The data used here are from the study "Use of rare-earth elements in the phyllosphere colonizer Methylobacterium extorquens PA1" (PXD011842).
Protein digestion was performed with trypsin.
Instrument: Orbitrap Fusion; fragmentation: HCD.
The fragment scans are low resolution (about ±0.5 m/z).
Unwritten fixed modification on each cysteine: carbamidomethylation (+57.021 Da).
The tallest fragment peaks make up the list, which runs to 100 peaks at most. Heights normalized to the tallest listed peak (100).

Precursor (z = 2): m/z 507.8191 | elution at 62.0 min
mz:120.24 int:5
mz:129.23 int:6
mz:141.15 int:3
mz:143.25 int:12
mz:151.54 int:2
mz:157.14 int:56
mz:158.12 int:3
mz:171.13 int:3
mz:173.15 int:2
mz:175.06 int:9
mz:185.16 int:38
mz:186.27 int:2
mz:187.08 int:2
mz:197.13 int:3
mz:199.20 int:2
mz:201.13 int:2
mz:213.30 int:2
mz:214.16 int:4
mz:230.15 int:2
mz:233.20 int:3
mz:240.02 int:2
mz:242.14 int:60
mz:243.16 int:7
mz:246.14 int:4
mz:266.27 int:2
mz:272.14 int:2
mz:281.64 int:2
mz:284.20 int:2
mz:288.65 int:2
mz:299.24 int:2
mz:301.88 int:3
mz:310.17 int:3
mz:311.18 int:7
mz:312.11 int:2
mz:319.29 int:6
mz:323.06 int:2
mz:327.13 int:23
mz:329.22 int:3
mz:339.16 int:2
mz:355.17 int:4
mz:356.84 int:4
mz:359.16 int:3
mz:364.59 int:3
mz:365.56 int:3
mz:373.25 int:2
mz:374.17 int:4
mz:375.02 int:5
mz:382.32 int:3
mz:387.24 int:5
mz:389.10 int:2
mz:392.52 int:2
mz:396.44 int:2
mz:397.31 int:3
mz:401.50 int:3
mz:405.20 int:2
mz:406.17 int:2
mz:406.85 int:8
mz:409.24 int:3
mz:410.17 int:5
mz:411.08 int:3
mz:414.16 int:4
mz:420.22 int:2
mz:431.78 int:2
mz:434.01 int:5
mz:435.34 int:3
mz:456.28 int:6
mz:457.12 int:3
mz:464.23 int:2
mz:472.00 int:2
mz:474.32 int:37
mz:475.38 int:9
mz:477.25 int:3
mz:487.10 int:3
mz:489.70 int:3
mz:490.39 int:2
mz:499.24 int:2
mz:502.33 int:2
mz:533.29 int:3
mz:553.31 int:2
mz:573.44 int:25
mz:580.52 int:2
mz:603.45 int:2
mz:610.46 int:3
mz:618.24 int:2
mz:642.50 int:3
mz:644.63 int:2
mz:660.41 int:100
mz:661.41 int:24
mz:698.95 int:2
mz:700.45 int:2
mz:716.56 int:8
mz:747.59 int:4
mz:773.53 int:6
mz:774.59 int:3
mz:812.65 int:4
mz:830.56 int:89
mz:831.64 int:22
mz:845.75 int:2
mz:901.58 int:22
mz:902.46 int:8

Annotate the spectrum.
175.06 = y1, 474.32 = y4, 573.44 = y5, 660.41 = y6, 773.53 = y7, 830.56 = y8, 901.58 = y9, 185.16 = b2, 242.14 = b3, 355.17 = b4, 456.28 = y4-18, 642.50 = y6-18, 610.46 = b7-18, 214.16 = a3, 327.13 = a4, 157.14 = a2 or y1-18, 475.38 = y4 isotope, 661.41 = y6 isotope, 774.59 = y7 isotope, 831.64 = y8 isotope, 902.46 = y9 isotope

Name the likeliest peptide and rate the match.
LAGLSVSVLR
Est. probability: 0.99
Next best: none found